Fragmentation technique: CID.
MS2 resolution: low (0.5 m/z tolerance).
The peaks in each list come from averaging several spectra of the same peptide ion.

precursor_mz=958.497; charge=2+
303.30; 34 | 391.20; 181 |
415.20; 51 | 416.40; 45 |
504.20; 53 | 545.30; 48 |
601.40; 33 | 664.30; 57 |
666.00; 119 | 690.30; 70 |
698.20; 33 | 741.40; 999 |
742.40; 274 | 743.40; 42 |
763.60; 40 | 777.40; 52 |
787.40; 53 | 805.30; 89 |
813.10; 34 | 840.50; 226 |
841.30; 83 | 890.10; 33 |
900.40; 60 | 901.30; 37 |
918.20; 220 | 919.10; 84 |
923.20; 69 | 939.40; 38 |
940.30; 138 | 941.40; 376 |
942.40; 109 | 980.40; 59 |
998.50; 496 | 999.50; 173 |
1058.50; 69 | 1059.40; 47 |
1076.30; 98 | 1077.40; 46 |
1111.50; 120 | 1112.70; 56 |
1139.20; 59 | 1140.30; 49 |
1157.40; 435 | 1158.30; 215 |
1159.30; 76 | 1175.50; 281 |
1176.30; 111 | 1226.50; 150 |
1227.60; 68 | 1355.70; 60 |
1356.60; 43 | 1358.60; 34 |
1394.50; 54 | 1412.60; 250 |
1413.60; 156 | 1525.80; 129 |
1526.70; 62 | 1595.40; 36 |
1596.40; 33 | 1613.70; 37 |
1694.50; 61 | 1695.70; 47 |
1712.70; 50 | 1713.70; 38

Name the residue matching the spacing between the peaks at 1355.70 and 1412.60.
A difference of 56.90 is observed; it matches glycine (G), residue mass 57.02.

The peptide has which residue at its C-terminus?
Lysine, symbol K.

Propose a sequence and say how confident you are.
C(+57.02)MVIGEDLGTVPVEIVGK - 99%

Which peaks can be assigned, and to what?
[(303.30, "y3"), (391.20, "b3"), (504.20, "b4"), (545.30, "y5"), (690.30, "b6"), (741.40, "y7"), (742.40, "y7 M+1"), (763.60, "y15²⁺"), (777.40, "a7"), (787.40, "b7-H2O"), (805.30, "b7"), (813.10, "y16²⁺"), (840.50, "y8"), (900.40, "b8-H2O"), (901.30, "b8-H2O M+1"), (918.20, "b8"), (919.10, "b8 M+1"), (941.40, "y9"), (942.40, "y9 M+1"), (980.40, "y10-H2O"), (998.50, "y10"), (999.50, "y10 M+1"), (1058.50, "b10-H2O"), (1059.40, "b10-H2O M+1"), (1076.30, "b10"), (1077.40, "b10 M+1"), (1111.50, "y11"), (1112.70, "y11 M+1"), (1157.40, "b11-H2O"), (1158.30, "b11-H2O M+1"), (1175.50, "b11"), (1176.30, "b11 M+1"), (1226.50, "y12"), (1227.60, "y12 M+1"), (1355.70, "y13"), (1356.60, "y13 M+1"), (1412.60, "y14"), (1413.60, "y14 M+1"), (1525.80, "y15"), (1526.70, "y15 M+1"), (1613.70, "b15"), (1712.70, "b16"), (1713.70, "b16 M+1")]

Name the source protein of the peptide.
4-alpha-glucanotransferase (malQ, P15977), residues 491 to 508.

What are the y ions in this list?
y3, y5, y7, y8, y9, y10, y11, y12, y13, y14, y15 and y16.

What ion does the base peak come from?
It is y7 at m/z 741.40: the last 7 residues (PVEIVGK), charge 1+.